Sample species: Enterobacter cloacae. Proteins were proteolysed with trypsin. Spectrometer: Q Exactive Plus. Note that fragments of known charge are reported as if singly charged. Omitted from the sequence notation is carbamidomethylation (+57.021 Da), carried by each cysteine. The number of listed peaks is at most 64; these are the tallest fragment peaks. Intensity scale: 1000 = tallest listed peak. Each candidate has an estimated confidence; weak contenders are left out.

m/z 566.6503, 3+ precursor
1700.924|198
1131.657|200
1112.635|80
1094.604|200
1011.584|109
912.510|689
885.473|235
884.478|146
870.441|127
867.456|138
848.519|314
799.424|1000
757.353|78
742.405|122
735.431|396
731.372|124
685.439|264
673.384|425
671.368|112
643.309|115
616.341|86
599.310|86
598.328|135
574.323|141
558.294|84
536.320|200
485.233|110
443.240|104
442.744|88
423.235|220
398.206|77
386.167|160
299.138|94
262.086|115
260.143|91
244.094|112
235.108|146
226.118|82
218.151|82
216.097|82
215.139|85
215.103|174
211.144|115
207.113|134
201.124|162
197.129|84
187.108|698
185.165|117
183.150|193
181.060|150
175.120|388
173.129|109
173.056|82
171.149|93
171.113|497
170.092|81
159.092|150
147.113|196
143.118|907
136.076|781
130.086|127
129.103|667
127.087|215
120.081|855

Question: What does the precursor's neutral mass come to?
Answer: Neutral mass = 3 × (m/z − 1.00728) = 1696.929 Da.

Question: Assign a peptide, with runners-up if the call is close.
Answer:
- AVISNTTVIGAIM(ox)VHR (confident, 99%)

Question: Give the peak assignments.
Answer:
175.120 y1
671.368 y5
742.405 y6
799.424 y7
912.510 y8
1011.584 y9
1112.635 y10
171.113 b2
735.431 y7-CH4SO
848.519 y8-CH4SO
143.118 a2

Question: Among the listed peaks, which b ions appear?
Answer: b2.

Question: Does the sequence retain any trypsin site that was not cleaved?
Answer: Missed cleavages: none.